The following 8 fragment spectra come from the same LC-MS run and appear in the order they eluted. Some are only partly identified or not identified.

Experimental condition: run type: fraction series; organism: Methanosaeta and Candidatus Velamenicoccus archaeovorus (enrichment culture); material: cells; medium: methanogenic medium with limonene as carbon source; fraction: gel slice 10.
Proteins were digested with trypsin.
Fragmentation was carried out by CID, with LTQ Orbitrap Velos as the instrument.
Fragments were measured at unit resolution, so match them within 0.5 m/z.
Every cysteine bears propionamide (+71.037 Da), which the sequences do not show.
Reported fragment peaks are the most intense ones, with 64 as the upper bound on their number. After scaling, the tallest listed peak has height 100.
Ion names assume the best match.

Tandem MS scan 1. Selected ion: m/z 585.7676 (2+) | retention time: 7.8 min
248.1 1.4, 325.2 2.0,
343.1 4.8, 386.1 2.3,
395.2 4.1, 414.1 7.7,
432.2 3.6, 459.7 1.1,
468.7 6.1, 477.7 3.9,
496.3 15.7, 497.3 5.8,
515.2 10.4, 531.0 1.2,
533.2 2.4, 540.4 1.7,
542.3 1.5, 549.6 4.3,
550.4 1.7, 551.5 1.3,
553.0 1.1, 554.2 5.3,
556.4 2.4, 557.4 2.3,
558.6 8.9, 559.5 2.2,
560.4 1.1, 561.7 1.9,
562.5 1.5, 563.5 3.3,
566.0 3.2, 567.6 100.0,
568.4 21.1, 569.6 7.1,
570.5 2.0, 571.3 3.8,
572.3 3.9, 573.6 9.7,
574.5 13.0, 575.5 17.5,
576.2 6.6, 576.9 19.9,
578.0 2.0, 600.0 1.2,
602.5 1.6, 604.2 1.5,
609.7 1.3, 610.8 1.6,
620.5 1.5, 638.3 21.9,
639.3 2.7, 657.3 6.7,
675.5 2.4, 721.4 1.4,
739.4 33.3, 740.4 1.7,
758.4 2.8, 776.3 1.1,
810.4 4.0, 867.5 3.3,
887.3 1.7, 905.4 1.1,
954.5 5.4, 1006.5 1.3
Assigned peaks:
  395.2 y3
  496.3 y4
  638.3 y6
  739.4 y7
  810.4 y8
  867.5 y9
  954.5 y10
  477.7 y10²⁺
  432.2 b5
  533.2 b6
  675.5 b8
  343.1 b4-H2O
  414.1 b5-H2O
  515.2 b6-H2O
  657.3 b8-H2O
  758.4 b9-H2O
  576.9 precursor-H2O²⁺
  497.3 y4+i
  639.3 y6+i
  740.4 y7+i
Matches:
1. ESSGATAATM[Oxidation]TK (0.99)
Calculated monoisotopic mass: 1169.5234 Da; Cleavages seen: 7 of 11; Observed mass: 1169.521 Da

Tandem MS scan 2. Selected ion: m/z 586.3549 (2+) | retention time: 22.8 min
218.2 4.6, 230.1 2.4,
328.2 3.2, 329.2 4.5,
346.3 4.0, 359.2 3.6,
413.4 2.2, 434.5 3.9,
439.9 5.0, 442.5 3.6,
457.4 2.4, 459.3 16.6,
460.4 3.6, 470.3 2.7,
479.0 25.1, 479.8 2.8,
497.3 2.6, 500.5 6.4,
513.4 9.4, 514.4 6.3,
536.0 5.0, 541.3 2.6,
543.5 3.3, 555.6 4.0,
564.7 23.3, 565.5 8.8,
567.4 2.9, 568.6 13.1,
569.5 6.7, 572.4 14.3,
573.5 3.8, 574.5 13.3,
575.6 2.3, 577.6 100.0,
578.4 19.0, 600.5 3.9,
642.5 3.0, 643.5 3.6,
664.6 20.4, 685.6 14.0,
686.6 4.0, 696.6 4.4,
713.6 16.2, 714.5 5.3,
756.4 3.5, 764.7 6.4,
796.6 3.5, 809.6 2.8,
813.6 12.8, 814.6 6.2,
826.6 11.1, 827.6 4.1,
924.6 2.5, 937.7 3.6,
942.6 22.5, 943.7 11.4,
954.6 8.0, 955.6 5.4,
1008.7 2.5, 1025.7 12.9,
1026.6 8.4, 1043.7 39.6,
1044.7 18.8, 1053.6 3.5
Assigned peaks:
  218.2 y2
  346.3 y3
  572.4 y5
  685.6 y6
  813.6 y7
  942.6 y8
  1043.7 y9
  230.1 b2
  359.2 b3
  600.5 b5
  713.6 b6
  826.6 b7
  954.6 b8
  1025.7 b9
  328.2 y3-H2O
  329.2 y3-NH3
  796.6 y7-NH3
  924.6 y8-H2O
  470.3 b4-NH3
  696.6 b6-NH3
  809.6 b7-NH3
  1008.7 b9-NH3
  459.3 y4 or a4
  513.4 b9²⁺ or y9-H2O²⁺
  577.6 precursor-H2O²⁺
  573.5 y5+i
  686.6 y6+i
  714.5 b6+i
  814.6 y7+i
  827.6 b7+i
  943.7 y8+i
  955.6 b8+i
  1044.7 y9+i
Matches:
1. KTEQLILQAK (0.99)
Calculated monoisotopic mass: 1170.6972 Da; Cleavages seen: 9 of 9; Observed mass: 1170.695 Da

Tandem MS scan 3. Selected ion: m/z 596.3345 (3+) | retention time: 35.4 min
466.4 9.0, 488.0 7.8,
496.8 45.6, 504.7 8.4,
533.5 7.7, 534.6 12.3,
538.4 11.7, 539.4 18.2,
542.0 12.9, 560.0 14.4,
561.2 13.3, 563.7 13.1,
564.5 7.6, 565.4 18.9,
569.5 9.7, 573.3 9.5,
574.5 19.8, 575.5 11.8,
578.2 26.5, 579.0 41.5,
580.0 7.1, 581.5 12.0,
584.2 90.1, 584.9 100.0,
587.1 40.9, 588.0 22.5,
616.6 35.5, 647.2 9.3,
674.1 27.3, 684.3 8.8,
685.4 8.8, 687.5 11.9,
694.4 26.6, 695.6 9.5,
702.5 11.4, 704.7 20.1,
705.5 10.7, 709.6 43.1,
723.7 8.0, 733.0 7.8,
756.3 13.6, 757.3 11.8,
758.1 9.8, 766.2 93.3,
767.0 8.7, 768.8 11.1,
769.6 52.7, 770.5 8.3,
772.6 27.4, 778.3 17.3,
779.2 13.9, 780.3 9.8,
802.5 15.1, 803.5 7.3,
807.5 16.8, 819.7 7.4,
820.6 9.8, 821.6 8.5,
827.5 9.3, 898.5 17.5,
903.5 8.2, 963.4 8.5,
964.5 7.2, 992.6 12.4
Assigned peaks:
  574.5 y5
  687.5 y6
  802.5 y7
  903.5 y8
  560.0 y10²⁺
  616.6 y11²⁺
  674.1 y12²⁺
  709.6 y13²⁺
  766.2 y14²⁺
  803.5 y7+i
Matches:
1. QKLADLNTTDLEVAKK (0.99)
Calculated monoisotopic mass: 1785.9836 Da; Cleavages seen: 9 of 15; Observed mass: 1785.982 Da

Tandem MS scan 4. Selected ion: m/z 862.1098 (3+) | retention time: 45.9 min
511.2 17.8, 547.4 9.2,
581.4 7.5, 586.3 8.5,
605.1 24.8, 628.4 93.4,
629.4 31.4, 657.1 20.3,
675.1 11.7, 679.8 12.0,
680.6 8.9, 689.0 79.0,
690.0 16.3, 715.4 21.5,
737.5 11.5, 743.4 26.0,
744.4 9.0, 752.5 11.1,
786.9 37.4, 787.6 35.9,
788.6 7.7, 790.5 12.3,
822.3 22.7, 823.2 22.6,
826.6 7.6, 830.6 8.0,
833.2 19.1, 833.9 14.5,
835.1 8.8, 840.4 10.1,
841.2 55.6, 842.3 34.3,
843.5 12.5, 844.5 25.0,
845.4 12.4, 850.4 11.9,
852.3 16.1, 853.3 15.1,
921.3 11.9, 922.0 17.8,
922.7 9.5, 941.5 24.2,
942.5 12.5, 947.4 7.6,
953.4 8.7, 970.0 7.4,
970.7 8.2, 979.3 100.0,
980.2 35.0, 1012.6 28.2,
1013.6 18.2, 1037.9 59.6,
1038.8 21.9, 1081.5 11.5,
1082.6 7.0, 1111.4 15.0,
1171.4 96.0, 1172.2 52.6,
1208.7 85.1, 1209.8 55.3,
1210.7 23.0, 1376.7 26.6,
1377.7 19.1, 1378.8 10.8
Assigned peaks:
  628.4 y5
  743.4 y6
  941.5 y8
  1012.6 y9
  1208.7 y11
  605.1 y11²⁺
  752.5 y14²⁺
  1037.9 y19²⁺
  1111.4 y20²⁺
  511.2 b4
  852.3 b7
  953.4 b8
  1081.5 b9
  1376.7 b12
  689.0 b12²⁺
  786.9 b14²⁺
  822.3 b15²⁺
  979.3 b18²⁺
  970.0 b18-H2O²⁺
  737.5 b13²⁺ or b6
  629.4 y5+i
  744.4 y6+i
  942.5 y8+i
  1013.6 y9+i
  1082.6 b9+i
  1209.8 y11+i
  1377.7 b12+i
Matches:
1. PEHM[Oxidation]PEDTKPVVPVAVVDPDQLR (0.99)
Calculated monoisotopic mass: 2583.3003 Da; Cleavages seen: 10 of 22; Observed mass: 2583.308 Da

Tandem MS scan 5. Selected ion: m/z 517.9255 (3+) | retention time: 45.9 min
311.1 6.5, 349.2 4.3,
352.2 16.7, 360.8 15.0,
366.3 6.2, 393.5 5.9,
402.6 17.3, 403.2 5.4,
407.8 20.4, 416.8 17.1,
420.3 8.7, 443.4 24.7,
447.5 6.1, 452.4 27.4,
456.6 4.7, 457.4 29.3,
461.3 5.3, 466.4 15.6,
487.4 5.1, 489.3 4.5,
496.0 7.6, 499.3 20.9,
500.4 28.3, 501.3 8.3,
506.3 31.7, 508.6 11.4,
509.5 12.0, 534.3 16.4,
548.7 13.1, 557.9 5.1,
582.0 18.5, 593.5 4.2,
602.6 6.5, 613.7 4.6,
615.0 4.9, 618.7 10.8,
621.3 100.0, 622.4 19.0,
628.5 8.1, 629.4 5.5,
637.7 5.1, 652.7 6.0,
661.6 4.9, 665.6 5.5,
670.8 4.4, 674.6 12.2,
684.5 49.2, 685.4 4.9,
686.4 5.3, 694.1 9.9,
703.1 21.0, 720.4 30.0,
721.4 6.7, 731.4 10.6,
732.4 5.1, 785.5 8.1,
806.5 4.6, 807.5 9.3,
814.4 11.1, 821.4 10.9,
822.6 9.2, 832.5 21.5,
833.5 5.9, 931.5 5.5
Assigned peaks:
  349.2 y3
  420.3 y4
  534.3 y5
  621.3 y6
  720.4 y7
  360.8 y7²⁺
  821.4 y8
  674.6 y12²⁺
  703.1 y13²⁺
  352.2 b3
  489.3 b4
  731.4 b6
  366.3 b6²⁺
  832.5 b7
  416.8 b7²⁺
  931.5 b8
  466.4 b8²⁺
  602.6 b11²⁺
  814.4 b7-H2O
  407.8 b7-H2O²⁺
  457.4 b8-H2O²⁺
  622.4 y6+i
  721.4 y7+i
  732.4 b6+i
  833.5 b7+i
Matches:
1. FGFHELTVSNAAMK (0.99)
Calculated monoisotopic mass: 1550.7551 Da; Cleavages seen: 10 of 13; Observed mass: 1550.755 Da

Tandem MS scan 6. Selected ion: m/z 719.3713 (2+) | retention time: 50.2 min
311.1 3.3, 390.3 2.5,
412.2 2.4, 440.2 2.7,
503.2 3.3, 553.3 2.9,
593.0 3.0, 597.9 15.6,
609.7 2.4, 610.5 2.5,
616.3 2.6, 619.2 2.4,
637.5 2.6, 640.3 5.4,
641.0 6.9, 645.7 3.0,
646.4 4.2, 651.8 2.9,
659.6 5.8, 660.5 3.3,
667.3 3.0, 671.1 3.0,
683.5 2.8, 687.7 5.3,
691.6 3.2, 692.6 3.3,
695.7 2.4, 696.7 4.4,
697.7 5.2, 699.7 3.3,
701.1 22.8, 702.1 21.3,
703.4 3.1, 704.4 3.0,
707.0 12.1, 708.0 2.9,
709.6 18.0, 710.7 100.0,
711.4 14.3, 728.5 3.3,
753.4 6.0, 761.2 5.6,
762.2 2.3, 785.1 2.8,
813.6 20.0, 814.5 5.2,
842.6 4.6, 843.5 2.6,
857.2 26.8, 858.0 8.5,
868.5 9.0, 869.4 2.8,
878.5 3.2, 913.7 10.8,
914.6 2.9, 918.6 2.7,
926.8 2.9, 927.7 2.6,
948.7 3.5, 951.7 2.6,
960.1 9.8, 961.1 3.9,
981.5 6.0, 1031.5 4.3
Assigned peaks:
  390.3 y3
  503.2 y4
  616.3 y5
  753.4 y6
  868.5 y7
  981.5 y8
  597.9 y11²⁺
  440.2 b5-NH3
  553.3 b6-NH3
  667.3 b7-H2O
  1031.5 b10-NH3
  710.7 precursor-H2O²⁺
  869.4 y7+i
Matches:
1. QDGGVIDHILNEK (0.99)
Calculated monoisotopic mass: 1436.7260 Da; Cleavages seen: 7 of 12; Observed mass: 1436.728 Da

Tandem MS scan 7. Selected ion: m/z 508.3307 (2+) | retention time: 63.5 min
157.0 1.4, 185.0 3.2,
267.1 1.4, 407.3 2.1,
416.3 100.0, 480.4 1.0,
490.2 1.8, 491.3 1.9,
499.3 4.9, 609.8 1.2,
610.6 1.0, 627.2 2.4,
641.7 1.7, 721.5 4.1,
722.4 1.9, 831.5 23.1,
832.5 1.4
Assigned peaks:
  407.3 y3
  831.5 y7
  416.3 y7²⁺
  185.0 b2
  499.3 precursor-H2O²⁺
  832.5 y7+i
Matches:
1. AIPTLIIFK (0.90)
Calculated monoisotopic mass: 1014.6478 Da; Cleavages seen: 2 of 8; Observed mass: 1014.647 Da

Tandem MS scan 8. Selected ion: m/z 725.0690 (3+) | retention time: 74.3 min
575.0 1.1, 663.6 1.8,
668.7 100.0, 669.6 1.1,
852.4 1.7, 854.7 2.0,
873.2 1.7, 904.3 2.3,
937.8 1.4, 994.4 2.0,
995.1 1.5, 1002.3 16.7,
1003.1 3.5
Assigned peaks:
  904.3 y16²⁺
  1002.3 y18²⁺
  668.7 y18³⁺
Matches:
1. GIPVVFLSVLAQKEDIEMGK (0.60)
2. other (0.40)
Observed mass: 2172.185 Da